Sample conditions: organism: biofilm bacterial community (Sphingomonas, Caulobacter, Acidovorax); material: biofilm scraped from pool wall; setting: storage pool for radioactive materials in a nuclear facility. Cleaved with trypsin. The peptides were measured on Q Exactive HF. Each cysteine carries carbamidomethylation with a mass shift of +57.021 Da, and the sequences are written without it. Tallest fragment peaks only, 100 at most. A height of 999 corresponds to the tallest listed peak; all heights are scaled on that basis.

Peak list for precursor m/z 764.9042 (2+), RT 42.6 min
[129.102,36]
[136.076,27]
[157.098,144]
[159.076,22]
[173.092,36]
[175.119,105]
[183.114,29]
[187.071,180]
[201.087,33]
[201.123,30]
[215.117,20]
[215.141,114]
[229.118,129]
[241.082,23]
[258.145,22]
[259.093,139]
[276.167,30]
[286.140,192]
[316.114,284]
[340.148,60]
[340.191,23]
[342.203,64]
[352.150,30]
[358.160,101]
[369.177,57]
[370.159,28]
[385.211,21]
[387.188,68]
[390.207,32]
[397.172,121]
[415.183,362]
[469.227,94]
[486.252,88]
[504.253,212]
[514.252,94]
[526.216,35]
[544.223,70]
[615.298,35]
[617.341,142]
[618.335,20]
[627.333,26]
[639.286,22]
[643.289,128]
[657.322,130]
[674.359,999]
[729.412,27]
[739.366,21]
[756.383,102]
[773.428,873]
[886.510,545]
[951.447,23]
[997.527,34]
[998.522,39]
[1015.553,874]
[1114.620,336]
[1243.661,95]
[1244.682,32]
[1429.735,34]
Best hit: VGEEVEIVGINNTR
Confidence in the match: 0.99
PTMs: none
Elemental formula: C64H109N19O24
Precursor error: +3.0 ppm
Share of listed intensity explained: 86%
Backbone bonds with an ion: 13 of 13
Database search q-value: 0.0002
Residues whose order the peaks leave open: none
Fragment assignments: 129.102 = a2, 157.098 = b2, 159.076 = internal-GE-CO, 175.119 = y1, 187.071 = internal-GE, 201.123 = internal-EV-CO, 229.118 = internal-EV, 241.082 = internal-EE-H2O, 258.145 = a3, 259.093 = internal-EE, 276.167 = y2, 286.140 = b3, 316.114 = internal-GEE, 340.148 = internal-EEV-H2O, 342.203 = internal-VEI, 358.160 = internal-EEV, 387.188 = a4, 390.207 = y3, 397.172 = b4-H2O, 415.183 = b4, 504.253 = y4, 514.252 = b5, 615.298 = a6, 617.341 = y5, 643.289 = b6, 674.359 = y6, 756.383 = b7, 773.428 = y7, 886.510 = y8, 998.522 = y9-NH3, 1015.553 = y9, 1114.620 = y10, 1243.661 = y11, 1429.735 = y13